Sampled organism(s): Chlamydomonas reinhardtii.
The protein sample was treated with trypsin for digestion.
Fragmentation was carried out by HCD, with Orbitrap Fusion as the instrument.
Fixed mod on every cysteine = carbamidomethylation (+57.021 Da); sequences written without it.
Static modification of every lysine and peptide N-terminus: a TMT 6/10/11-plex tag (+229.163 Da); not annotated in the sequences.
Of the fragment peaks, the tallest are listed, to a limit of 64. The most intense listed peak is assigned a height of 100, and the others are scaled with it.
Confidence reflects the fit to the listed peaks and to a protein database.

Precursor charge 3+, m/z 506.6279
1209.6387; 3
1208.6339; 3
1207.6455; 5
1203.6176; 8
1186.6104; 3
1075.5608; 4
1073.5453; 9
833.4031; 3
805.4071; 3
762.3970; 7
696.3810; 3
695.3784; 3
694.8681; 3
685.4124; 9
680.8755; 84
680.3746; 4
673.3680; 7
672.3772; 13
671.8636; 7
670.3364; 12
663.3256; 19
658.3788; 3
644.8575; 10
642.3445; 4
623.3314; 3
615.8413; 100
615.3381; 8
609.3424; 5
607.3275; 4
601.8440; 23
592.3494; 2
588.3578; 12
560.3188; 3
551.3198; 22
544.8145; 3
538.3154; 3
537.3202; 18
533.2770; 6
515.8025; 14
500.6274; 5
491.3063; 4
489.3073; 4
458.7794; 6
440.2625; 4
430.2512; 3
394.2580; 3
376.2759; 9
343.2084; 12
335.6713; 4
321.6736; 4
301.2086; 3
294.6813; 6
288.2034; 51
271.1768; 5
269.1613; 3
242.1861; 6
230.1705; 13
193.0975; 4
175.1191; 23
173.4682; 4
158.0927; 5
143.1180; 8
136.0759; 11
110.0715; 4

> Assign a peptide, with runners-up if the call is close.
AEKENAEIR (secure)

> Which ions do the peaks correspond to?
158.0927 is y1-NH3; 175.1191 is y1; 230.1705 is tag ion; 271.1768 is y2-NH3; 288.2034 is y2; 301.2086 is b1; 394.2580 is b3^2; 430.2512 is b2; 458.7794 is b4^2; 500.6274 is p-H2O^3; 515.8025 is b5^2; 544.8145 is y7^2; 551.3198 is b6^2; 607.3275 is b7-NH3^2; 609.3424 is y8^2; 615.8413 is b7^2; 672.3772 is b8^2

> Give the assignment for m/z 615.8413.
The signal at m/z 615.8413 corresponds to b7^2, namely the first 7 residues (AEKENAE), charge 2+.

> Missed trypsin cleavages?
Yes: after K3 (1 in all).

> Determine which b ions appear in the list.
b1, b2, b3, b4, b5, b6, b7 and b8.